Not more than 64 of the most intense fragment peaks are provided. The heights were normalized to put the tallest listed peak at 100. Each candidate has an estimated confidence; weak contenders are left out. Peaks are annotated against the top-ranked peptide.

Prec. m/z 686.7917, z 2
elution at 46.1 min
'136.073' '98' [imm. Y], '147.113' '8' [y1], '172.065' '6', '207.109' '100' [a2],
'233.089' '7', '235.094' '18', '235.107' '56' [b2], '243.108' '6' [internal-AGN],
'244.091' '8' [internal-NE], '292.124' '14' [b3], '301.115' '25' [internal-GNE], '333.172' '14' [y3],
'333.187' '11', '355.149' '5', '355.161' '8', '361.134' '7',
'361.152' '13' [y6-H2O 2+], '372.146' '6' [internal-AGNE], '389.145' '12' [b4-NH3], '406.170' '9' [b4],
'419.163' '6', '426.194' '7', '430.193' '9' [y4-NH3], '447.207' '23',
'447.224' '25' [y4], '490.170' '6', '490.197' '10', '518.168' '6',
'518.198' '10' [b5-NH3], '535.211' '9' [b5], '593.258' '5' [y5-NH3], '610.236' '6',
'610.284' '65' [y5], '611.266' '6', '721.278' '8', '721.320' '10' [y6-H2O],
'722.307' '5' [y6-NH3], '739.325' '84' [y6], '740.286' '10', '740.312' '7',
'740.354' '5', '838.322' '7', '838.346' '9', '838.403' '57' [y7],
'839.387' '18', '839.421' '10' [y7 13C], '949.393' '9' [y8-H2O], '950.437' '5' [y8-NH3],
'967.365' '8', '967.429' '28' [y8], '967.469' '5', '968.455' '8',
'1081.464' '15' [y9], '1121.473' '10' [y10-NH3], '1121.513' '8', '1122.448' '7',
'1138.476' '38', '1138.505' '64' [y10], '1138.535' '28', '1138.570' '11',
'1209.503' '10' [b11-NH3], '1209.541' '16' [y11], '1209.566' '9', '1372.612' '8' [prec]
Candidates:
* YAGNEVEYNGEK (confidence 99%)
Modifications: none; Calculated mass: 1371.5943 Da; Precursor error: -18.5 ppm; Intensity explained: 72%; Cleavages seen: 10 of 11; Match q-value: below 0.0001; From protein: Co-chaperonin GroES (groES, A5VIE8); Location: 69-80; Protein's organism: Limosilactobacillus reuteri; Measured neutral mass: 1371.569 Da; Residues the ladder does not order: G10-E11

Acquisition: The study characterizes membrane vesicles shed by Lactobacillus species and compares the protein content of purified vesicles with that of the producing cell pellets. Vesicles and pellets were harvested at 60 h from anaerobic MRS cultures in biological triplicate and analysed by shotgun proteomics. Conditions of this sample: organism: Lactobacillus reuteri; strain: ATCC 23272; material: cell pellet; time: 60 h growth; medium: MRS broth, anaerobic. Digestion: trypsin. Analysis was carried out on TripleTOF 5600.